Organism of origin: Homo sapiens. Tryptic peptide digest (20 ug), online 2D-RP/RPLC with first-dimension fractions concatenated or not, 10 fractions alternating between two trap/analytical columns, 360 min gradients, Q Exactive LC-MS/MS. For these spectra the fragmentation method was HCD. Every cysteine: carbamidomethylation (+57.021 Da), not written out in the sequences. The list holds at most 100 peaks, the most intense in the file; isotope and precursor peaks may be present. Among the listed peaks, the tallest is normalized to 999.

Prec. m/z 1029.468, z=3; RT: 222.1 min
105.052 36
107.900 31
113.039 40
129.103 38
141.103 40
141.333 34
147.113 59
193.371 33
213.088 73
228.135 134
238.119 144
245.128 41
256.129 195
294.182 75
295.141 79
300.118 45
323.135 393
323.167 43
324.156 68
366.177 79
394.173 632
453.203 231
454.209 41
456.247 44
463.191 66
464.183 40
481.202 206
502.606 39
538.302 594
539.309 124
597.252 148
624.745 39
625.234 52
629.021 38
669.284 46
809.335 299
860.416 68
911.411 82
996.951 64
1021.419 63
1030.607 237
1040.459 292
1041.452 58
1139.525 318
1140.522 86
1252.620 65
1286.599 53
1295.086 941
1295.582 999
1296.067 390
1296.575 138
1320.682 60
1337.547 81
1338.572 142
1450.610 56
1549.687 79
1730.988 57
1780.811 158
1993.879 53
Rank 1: QNPASPPEEGSPDPDSTGALVEEEDPFFK (90%)
PTMs: none; Theoretical neutral mass: 3085.3676 Da; Share of listed intensity explained: 68%; Backbone bonds with an ion: 11 of 28; Organism: Homo sapiens
Peaks accounted for: y1 = 147.113; y2 = 294.182; y4 = 538.302; y7 = 911.411; y8 = 1040.459; y9 = 1139.525; y10 = 1252.620; y16 = 1780.811; y18(2+) = 996.951; y24(2+) = 1295.086; y25(2+) = 1338.572; y1-H2O = 129.103; b3-NH3 = 323.135; b4-NH3 = 394.173; b5-NH3 = 481.202; internal-PD = 213.088; internal-PAS-H2O = 238.119; internal-PF = 245.128; internal-PAS = 256.129; internal-FF = 295.141; internal-SPD = 300.118; internal-PPE = 324.156; internal-PPEEGS = 597.252; y4 M+1 = 539.309; y9 M+1 = 1140.522; y24(2+) M+1 = 1295.582